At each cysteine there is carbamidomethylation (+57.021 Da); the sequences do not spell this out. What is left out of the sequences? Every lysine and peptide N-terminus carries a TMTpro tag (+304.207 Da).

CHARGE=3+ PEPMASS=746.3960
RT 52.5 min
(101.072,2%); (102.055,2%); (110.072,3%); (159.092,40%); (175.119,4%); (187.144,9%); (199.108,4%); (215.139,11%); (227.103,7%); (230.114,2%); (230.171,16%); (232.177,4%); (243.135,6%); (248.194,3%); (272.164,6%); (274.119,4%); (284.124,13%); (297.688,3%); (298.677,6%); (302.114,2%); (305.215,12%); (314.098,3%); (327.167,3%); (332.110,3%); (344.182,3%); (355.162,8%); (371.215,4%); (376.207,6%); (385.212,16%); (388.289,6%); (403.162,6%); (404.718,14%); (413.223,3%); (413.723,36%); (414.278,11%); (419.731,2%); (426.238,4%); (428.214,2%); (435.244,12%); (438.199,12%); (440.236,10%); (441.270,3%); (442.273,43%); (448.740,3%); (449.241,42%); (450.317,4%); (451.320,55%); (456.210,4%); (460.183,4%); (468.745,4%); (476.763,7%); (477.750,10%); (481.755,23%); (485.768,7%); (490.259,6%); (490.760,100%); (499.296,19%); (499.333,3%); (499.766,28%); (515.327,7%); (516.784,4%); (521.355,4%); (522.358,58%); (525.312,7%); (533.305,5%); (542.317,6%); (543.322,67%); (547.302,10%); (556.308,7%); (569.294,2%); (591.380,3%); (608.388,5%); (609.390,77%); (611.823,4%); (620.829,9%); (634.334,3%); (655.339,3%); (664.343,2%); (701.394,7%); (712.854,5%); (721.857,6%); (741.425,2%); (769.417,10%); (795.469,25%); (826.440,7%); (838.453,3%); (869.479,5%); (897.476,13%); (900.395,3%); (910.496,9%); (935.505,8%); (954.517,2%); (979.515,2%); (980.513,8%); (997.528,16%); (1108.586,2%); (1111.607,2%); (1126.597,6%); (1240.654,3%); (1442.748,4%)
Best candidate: HTPEGATLESDWSAK
Est. probability: 0.99
Modifications: only the fixed ones | Calculated monoisotopic mass: 2236.1621 Da | Intensity explained: 79% | Cleavages seen: 13 of 14 | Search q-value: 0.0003 | Measured neutral mass: 2236.166 Da | Order not fixed by the main ion series: P3-E4
Explained peaks: y1 (451.320), y2 (522.358), y3 (609.390), y4 (795.469), y5 (910.496), y6 (997.528), b1 (442.273), b2 (543.322), b2^2+ (272.164), b4 (769.417), b4^2+ (385.212), b5 (826.440), b5^2+ (413.723), b6 (897.476), b6^2+ (449.241), b7^2+ (499.766), b8 (1111.607), b8^2+ (556.308), b9 (1240.654), b9^2+ (620.829), b10^2+ (664.343), b11^2+ (721.857), y3-H2O (591.380), y6-H2O (979.515), y6-H2O^2+ (490.259), b2-H2O (525.312), b4-H2O^2+ (376.207), b5-H2O^2+ (404.718), b6-H2O^2+ (440.236), b7-H2O (980.513), b7-H2O^2+ (490.760), b8-H2O^2+ (547.302), b9-H2O^2+ (611.823), b10-H2O^2+ (655.339), b11-H2O^2+ (712.854), a1 (414.278), a2 (515.327), a4 (741.425), a6 (869.479), int TL-CO (187.144), int TP (199.108), int TL (215.139), int PE (227.103), int GAT (230.114), int LE (243.135), int WS (274.119), int PEG (284.124), int DW (302.114), int ESD-H2O (314.098), int ESD (332.110), int TLE (344.182), int PEGA (355.162), int PEGAT (456.210), int DWSA (460.183), int PEGATL (569.294), immonium E (102.055), immonium H (110.072), immonium W (159.092), tag ion (305.215)

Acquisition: Sampled organism(s): Arabidopsis thaliana. Sample conditions: material: seedlings; medium: MS solid medium. Digestion protease: trypsin. Measured on Q Exactive HF (HCD).